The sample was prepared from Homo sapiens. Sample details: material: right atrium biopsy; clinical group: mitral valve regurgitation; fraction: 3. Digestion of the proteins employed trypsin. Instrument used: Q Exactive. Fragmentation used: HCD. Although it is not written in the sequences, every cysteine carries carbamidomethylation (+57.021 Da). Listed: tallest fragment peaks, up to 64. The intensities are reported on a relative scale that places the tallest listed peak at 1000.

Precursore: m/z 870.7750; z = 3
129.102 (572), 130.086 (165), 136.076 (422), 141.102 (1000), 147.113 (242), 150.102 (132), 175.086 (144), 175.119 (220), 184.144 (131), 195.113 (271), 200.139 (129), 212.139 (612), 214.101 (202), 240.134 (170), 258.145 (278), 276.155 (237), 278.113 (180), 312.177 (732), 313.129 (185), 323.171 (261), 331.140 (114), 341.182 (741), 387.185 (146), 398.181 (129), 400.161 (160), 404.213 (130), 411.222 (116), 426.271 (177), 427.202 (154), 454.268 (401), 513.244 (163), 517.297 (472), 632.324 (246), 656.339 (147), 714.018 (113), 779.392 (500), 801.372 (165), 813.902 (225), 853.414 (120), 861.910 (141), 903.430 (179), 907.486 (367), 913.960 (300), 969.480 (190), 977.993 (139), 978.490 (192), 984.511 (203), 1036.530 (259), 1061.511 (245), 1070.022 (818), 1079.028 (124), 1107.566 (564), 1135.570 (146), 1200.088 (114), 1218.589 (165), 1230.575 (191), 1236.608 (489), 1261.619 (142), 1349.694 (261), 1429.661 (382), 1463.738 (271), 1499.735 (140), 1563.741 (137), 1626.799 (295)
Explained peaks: -
Peptide: none found
Measured neutral mass: 2609.303 Da